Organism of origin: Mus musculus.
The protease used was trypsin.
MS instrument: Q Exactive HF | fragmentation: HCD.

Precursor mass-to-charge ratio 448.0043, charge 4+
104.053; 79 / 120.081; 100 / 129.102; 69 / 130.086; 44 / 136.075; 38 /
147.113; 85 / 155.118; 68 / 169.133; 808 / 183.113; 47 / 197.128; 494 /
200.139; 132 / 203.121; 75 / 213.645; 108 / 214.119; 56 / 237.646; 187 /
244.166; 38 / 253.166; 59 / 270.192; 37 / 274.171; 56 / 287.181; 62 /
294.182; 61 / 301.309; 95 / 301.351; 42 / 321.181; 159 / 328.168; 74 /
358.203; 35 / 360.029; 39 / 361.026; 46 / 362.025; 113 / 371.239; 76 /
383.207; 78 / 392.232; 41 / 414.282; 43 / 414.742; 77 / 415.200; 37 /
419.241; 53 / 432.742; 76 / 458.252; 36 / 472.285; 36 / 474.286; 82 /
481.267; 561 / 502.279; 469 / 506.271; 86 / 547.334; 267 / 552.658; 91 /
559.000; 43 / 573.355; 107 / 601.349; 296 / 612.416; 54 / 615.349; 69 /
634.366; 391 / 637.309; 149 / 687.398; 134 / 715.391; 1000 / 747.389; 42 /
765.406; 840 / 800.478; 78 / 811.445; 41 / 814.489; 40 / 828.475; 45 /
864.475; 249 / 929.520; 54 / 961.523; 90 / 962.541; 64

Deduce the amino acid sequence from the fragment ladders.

Precursor m/z 448.0043 at 4+ works out to 1787.988 Da neutral mass.

y ladder (C-terminus first), start = water + proton (19.018):
y1 147.113: +128.095 = K
y? 547.334: +400.221 = a stretch that the mass alone does not identify
y? 634.366: +87.032 = S
y? 765.406: +131.040 = M
y? 864.475: +99.069 = V
y? 961.523: +97.048 = P
MH+ minus the last y ion: 827.47 = a stretch that the mass alone does not identify

b series, N-terminal residue first, counted from a proton (1.007):
b2 270.192: +269.185 = tentatively L/I + R, order unknown
b3 371.239: +101.047 = T
b4 502.279: +131.040 = M
b5 601.349: +99.070 = V
b6 715.391: +114.042 = N
b7 828.475: +113.084 = L/I

So far the sequence reads (269.185 Da)TMVNLPVMS(400.221 Da)K, with masses in place of the unread parts. Read L as L or I.

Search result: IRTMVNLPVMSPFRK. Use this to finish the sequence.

The gap of 269.185 is IR, calculated 269.185.
The gap of 400.221 is PFR, calculated 400.222.
Peptide mass: 1787.990 Da (calculated).

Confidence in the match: near certain
Marked peaks:
715.391 → b6
765.406 → y6
169.133 → internal PV-CO
481.267 → y8(2+)
197.128 → internal PV
502.279 → b4
634.366 → y5
601.349 → b5
547.334 → y4
864.475 → y7
321.181 → y8(3+)
687.398 → a6
573.355 → a5
120.081 → imm F
961.523 → y8
147.113 → y1
474.286 → a4
104.053 → imm M
800.478 → a7
383.207 → y6(2+)
414.742 → b7(2+)
432.742 → y7(2+)
371.239 → b3
328.168 → internal PVM
129.102 → y1-H2O
253.166 → b2-NH3
214.119 → internal VN
274.171 → y4(2+)
828.475 → b7
130.086 → y1-NH3
747.389 → y6-H2O
811.445 → b7-NH3
415.200 → internal PVMS
270.192 → b2
358.203 → b6(2+)